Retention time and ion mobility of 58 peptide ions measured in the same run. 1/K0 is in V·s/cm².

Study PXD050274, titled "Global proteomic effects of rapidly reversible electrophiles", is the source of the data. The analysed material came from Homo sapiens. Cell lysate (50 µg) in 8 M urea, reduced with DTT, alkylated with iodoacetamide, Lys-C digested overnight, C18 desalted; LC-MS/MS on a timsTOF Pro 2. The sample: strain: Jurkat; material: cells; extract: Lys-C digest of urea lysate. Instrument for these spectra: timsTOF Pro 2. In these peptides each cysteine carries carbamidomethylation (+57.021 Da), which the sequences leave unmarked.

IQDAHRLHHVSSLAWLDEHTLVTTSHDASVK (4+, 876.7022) RT 29.8 min; 1/K0 = 1.036
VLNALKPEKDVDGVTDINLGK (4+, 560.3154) RT 31.4 min; 1/K0 = 0.829
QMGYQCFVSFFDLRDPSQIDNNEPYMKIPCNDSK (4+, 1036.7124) RT 45.4 min; 1/K0 = 1.065
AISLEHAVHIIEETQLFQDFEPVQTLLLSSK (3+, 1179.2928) RT 55.4 min; 1/K0 = 1.137
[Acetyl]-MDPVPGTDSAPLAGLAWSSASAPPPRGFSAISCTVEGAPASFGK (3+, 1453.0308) RT 49.6 min; 1/K0 = 1.224
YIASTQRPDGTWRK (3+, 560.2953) RT 19.8 min; 1/K0 = 0.790
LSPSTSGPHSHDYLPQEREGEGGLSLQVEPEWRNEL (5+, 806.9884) RT 35.6 min; 1/K0 = 1.003
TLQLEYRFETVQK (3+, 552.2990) RT 32.0 min; 1/K0 = 0.813
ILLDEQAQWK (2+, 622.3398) RT 32.7 min; 1/K0 = 0.927
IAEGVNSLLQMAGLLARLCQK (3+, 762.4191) RT 53.1 min; 1/K0 = 0.969
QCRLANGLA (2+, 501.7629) RT 23.2 min; 1/K0 = 0.812
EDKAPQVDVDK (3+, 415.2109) RT 17.9 min; 1/K0 = 0.732
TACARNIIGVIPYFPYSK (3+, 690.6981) RT 41.0 min; 1/K0 = 0.846
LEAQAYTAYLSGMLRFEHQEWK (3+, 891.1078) RT 44.0 min; 1/K0 = 1.052
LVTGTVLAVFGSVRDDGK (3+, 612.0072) RT 41.1 min; 1/K0 = 0.903
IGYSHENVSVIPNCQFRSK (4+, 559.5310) RT 27.4 min; 1/K0 = 0.841
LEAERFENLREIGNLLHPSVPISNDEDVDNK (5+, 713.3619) RT 39.6 min; 1/K0 = 0.933
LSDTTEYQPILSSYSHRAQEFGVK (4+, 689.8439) RT 34.6 min; 1/K0 = 0.916
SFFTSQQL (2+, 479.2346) RT 38.3 min; 1/K0 = 0.787
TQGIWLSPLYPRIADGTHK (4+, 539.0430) RT 37.4 min; 1/K0 = 0.789
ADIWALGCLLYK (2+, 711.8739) RT 48.3 min; 1/K0 = 0.952
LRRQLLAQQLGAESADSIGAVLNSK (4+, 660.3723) RT 36.8 min; 1/K0 = 0.916
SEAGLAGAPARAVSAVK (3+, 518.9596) RT 26.0 min; 1/K0 = 0.859
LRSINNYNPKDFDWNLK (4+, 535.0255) RT 33.3 min; 1/K0 = 0.805
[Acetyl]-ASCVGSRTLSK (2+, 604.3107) RT 20.9 min; 1/K0 = 0.883
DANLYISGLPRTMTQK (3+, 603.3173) RT 34.0 min; 1/K0 = 0.863
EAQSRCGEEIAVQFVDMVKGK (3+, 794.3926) RT 39.5 min; 1/K0 = 1.008
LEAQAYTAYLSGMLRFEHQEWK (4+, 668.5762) RT 44.0 min; 1/K0 = 0.866
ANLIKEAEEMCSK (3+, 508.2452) RT 30.4 min; 1/K0 = 0.763
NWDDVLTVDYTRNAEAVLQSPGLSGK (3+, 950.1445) RT 44.5 min; 1/K0 = 1.097
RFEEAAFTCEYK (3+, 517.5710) RT 27.0 min; 1/K0 = 0.795
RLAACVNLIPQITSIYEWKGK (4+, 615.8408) RT 42.0 min; 1/K0 = 0.879
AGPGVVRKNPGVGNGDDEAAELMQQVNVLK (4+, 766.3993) RT 36.5 min; 1/K0 = 0.965
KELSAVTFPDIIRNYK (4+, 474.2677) RT 35.7 min; 1/K0 = 0.793
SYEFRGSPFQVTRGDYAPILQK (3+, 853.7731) RT 35.5 min; 1/K0 = 0.985
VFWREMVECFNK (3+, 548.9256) RT 37.8 min; 1/K0 = 0.772
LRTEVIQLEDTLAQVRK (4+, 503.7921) RT 35.7 min; 1/K0 = 0.795
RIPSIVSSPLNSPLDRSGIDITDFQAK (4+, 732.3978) RT 40.0 min; 1/K0 = 0.979
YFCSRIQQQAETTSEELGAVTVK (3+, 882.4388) RT 35.3 min; 1/K0 = 1.073
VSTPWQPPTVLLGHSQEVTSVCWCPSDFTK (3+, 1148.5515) RT 44.4 min; 1/K0 = 1.120
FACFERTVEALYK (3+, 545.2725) RT 36.3 min; 1/K0 = 0.778
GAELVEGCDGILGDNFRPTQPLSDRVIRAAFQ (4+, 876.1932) RT 41.7 min; 1/K0 = 1.037
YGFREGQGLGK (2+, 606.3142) RT 22.3 min; 1/K0 = 0.882
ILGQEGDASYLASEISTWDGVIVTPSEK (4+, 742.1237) RT 49.0 min; 1/K0 = 0.956
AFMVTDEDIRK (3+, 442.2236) RT 26.8 min; 1/K0 = 0.709
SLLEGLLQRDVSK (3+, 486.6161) RT 37.3 min; 1/K0 = 0.750
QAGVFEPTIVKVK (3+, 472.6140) RT 30.3 min; 1/K0 = 0.791
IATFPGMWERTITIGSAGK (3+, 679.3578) RT 40.3 min; 1/K0 = 0.875
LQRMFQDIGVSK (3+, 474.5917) RT 29.0 min; 1/K0 = 0.759
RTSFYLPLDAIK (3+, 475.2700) RT 38.2 min; 1/K0 = 0.761
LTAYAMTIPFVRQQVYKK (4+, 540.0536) RT 36.3 min; 1/K0 = 0.790
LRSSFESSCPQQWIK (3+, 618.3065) RT 30.7 min; 1/K0 = 0.800
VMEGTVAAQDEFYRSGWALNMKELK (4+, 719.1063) RT 38.2 min; 1/K0 = 0.944
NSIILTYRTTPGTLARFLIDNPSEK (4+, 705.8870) RT 41.6 min; 1/K0 = 0.972
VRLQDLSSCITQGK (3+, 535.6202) RT 30.5 min; 1/K0 = 0.806
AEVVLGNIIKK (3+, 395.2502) RT 29.8 min; 1/K0 = 0.703
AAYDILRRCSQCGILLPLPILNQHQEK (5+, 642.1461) RT 41.8 min; 1/K0 = 0.876
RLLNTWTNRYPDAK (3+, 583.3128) RT 25.4 min; 1/K0 = 0.814